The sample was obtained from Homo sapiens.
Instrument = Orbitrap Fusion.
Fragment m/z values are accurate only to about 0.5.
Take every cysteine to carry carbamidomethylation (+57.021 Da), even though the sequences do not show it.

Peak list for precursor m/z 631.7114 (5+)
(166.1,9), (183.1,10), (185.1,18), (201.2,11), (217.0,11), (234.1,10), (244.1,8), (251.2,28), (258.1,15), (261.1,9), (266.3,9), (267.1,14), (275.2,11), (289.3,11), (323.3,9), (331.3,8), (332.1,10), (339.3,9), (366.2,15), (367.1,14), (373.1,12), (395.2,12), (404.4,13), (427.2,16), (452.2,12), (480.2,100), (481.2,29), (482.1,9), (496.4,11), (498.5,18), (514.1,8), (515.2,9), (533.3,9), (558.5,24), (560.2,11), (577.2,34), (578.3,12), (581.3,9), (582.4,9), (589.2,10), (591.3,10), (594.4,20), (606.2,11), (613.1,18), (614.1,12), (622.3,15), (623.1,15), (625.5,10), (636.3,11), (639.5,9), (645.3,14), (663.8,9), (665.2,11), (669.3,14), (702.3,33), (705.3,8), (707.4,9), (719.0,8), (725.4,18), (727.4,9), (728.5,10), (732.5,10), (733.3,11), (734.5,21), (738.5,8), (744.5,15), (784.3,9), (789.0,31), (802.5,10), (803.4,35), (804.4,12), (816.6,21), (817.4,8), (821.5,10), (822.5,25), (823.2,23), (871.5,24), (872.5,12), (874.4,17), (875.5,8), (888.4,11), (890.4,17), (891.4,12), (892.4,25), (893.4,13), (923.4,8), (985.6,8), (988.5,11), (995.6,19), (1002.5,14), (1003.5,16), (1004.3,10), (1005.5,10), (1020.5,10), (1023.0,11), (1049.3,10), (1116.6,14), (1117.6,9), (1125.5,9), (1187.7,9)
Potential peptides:
  LHDNPLTDENK[+8.0142]EHEADTANMSDK[+8.0142]ELK[+8.0142]K[+8.0142], 99%
Mods: a heavy SILAC label on K11, a heavy SILAC label on K23, a heavy SILAC label on K26 and a heavy SILAC label on K27; Formula: C105[13C]24H208N30[15N]8O50S; Calculated monoisotopic mass: 3153.5190 Da; Mass error: +0.5 ppm; Share of listed intensity explained: 31%; Backbone bonds with an ion: 15 of 26; Protein's organism: Homo sapiens; Neutral mass: 3153.521 Da; Order not shown by the fragments: L1-H2, L6-T7, D8-N10, K11-H13, E14-A15, D16-T17, D22-K23, L25-K27
Assignments: b2 at 251.2, b5^2 at 289.3, b3 at 366.2, y3 at 404.4, b4 at 480.2, b4 isotope at 481.2, y4 at 533.3, b5 at 577.2, b5 isotope at 578.3, y12^2 at 702.3, y6 at 784.3, y20^3 at 789.0, y14^2 at 802.5, y7 at 871.5, y7 isotope at 872.5, b8-18 at 888.4, y8 at 1002.5, y17^2 at 1003.5, y9 at 1116.6, y9 isotope at 1117.6, y10 at 1187.7